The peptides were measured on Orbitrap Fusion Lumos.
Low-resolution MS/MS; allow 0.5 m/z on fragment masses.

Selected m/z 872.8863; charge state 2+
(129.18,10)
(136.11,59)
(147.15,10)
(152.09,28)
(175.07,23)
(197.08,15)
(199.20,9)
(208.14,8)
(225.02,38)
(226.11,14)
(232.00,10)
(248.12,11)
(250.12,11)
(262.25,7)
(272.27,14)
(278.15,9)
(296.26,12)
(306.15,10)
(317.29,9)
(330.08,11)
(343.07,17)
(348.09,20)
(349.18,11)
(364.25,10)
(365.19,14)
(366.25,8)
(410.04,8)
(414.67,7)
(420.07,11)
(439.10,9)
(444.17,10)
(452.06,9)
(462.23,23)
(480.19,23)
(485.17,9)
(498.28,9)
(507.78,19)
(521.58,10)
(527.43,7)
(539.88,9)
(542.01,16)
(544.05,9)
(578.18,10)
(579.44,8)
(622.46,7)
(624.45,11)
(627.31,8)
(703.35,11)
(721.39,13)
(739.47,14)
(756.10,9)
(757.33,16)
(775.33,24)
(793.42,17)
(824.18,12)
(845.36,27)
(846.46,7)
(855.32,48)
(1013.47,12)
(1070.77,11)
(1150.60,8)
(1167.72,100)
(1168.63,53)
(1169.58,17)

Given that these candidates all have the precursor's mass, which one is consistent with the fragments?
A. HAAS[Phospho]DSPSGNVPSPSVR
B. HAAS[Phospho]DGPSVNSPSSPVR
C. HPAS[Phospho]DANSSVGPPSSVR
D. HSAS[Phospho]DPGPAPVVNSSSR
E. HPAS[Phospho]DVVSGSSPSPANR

Which one? D, HSAS[Phospho]DPGPAPVVNSSSR. For the b and y ions, the match counts are 2 for A, 2 for B, 5 for C, 11 for D and 6 for E.

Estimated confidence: 0.98
Fragment assignments: 175.07 is y1 | 197.08 is a2 | 208.14 is b2-NH3 | 225.02 is b2 | 262.25 is y2 | 278.15 is b3-H2O | 365.19 is b4-H3PO4 | 480.19 is b5-H3PO4 | 578.18 is b5 | 845.36 is y8 | 846.46 is y8 M+1 | 1013.47 is y10 | 1150.60 is y12-NH3 | 1167.72 is y12 | 1168.63 is y12 M+1